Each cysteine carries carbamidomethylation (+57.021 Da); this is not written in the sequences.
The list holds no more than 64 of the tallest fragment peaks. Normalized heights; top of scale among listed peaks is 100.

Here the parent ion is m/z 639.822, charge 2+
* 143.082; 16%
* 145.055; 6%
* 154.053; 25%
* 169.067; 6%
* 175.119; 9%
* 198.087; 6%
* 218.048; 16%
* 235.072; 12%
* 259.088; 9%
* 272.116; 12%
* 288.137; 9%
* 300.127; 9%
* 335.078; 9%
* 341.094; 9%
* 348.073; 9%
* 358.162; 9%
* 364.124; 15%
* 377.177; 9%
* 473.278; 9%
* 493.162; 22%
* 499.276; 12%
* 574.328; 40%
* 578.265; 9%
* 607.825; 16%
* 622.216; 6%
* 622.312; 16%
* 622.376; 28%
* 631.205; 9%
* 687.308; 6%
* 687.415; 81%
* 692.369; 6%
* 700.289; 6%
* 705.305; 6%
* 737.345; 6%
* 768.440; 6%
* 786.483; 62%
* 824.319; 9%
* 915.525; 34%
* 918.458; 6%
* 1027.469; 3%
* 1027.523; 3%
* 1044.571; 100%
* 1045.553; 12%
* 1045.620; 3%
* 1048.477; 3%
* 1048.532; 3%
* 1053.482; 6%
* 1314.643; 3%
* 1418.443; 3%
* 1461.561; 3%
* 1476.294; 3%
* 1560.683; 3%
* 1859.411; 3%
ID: SM[+15.9949]EEVLTNALR [near certain]
Mods: oxidation on M2
Calculated monoisotopic mass: 1277.6286 Da
Intensity explained: 57%
Backbone bonds with an ion: 7 of 10
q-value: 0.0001
Neutral mass: 1277.629 Da
Order not shown by the fragments: S1-M2, N8-L10
Interpreted peaks: 175.119 y1, 235.072 b2, 358.162 internal EEV, 364.124 b3, 473.278 y4, 493.162 b4, 574.328 y5, 607.825 prec-CH4SO^2, 687.308 b6-H2O, 687.415 y6, 705.305 b6, 786.483 y7, 915.525 y8, 1027.523 y9-NH3, 1044.571 y9

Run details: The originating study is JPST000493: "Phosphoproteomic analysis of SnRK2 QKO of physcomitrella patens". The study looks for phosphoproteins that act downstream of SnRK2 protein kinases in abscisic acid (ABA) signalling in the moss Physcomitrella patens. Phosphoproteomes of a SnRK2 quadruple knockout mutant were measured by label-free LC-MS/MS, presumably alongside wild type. Sample details: organism: Physcomitrella patens. Digestion protease: trypsin. Analysis was carried out on TripleTOF 5600.